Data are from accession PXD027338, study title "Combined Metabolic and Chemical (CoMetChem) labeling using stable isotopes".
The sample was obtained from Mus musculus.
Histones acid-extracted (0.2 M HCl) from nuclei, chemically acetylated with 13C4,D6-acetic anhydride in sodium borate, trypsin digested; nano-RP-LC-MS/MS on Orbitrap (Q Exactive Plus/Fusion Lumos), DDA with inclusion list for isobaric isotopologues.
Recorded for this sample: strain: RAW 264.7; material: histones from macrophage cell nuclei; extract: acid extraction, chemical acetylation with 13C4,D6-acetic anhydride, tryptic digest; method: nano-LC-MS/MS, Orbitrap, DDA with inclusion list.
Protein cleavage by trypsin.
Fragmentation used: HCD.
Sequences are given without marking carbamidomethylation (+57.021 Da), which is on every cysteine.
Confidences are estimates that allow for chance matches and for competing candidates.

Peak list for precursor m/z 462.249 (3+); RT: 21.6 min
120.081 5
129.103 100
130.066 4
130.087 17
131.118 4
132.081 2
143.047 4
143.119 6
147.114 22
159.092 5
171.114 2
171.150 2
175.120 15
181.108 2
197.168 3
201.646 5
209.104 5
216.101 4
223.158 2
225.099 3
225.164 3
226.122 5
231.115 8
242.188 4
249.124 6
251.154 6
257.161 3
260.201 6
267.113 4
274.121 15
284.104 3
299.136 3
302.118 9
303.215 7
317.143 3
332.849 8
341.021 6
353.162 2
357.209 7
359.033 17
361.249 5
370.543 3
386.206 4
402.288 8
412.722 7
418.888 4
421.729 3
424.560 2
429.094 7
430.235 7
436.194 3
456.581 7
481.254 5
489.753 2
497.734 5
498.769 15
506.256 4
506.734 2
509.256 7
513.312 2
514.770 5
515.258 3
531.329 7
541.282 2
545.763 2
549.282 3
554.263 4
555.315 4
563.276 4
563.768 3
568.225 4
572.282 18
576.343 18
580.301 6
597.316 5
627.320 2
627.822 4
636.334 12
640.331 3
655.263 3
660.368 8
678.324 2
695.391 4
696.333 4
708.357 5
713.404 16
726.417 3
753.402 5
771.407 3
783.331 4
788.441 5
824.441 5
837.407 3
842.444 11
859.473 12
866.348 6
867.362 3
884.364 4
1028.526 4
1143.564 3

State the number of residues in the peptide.
A total of 11 residues.

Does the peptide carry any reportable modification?
No, none to report.

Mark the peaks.
147.114 -> y1 +K | 260.201 -> y2 +L | 361.249 -> y3 +T | 576.343 -> y5 +SQ | 713.404 -> y6 +H | 842.444 -> y7 +E | 421.729 -> y7^2 | 1028.526 -> y8 +W | 514.770 -> y8^2 | 1143.564 -> y9 +D | 572.282 -> y9^2 | 636.334 -> y10^2 +K | 242.188 -> b2 +LK | 357.209 -> b3 +D | 563.276 -> b9^2 | 129.103 -> y1-H2O | 130.087 -> y1-NH3 | 695.391 -> y6-H2O | 824.441 -> y7-H2O | 412.722 -> y7-H2O^2 | 506.256 -> y8-NH3^2 | 563.768 -> y9-NH3^2 | 627.320 -> y10-H2O^2 | 627.822 -> y10-NH3^2 | 225.164 -> b2-NH3 | 554.263 -> b9-H2O^2 | 456.581 -> precursor-NH3^3 | 353.162 -> internal-HSQ | 430.235 -> internal-SQTL | 568.225 -> internal-DWEH | 159.092 -> imm W

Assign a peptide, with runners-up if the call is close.
LKDWEHSQTLK (high, 99%)
Likely interfering peptide: EFLHAQEEVKR/3 at m/z 462.58, with 175.120 -> y1 | 303.215 -> y2 | 402.288 -> y3 | 531.329 -> y4 | 788.441 -> y6 | 859.473 -> y7